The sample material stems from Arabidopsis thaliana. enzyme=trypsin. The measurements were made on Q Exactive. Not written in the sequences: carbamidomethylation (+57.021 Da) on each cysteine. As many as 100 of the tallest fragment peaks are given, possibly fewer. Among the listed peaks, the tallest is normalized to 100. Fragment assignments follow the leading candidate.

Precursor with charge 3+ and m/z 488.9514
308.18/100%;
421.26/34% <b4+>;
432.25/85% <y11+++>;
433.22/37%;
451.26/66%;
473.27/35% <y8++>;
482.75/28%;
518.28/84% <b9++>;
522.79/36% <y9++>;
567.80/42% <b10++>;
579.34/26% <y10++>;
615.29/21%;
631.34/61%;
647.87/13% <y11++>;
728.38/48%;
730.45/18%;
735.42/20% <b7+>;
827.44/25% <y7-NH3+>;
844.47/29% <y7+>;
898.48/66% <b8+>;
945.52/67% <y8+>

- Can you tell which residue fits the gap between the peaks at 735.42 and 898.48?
  The peaks are 163.06 apart, matching tyrosine (Y) with residue mass 163.06.

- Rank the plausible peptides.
  LGHIVTNYHVIAK
Probability correct: 0.99